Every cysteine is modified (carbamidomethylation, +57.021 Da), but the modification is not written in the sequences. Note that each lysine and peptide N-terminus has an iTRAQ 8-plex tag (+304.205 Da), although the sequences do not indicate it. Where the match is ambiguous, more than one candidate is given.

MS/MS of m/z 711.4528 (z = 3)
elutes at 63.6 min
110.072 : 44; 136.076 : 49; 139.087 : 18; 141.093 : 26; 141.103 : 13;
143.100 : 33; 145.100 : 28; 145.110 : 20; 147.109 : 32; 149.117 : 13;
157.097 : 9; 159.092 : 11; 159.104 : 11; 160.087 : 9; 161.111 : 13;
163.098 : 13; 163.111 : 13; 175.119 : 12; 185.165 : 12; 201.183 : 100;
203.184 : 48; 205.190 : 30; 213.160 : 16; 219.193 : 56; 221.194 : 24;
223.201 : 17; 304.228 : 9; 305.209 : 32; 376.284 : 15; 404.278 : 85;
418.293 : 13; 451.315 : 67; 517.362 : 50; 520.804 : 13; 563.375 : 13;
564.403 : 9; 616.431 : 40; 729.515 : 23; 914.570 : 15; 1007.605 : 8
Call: VLVLYDEIKK
Confidence: 0.50
Close rivals: VLVLYDELKK 0.50
The sequence fits with Ile and with Leu.
Precursor neutral mass: 2131.337 Da
Ions assigned (top candidate):
136.076  Y immonium
305.209  cleaved tag
376.284  a1+
404.278  b1+
451.315  y1+
517.362  b2+
563.375  y4++
616.431  b3+
729.515  b4+
1007.605  b6+

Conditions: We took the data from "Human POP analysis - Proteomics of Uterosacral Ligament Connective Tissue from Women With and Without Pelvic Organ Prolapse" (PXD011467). Taxon: Homo sapiens. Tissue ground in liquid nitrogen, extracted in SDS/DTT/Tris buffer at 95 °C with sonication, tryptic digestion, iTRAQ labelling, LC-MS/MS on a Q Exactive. The sample: material: uterosacral ligament connective tissue. The enzyme used for digestion was trypsin. Acquired on Q Exactive.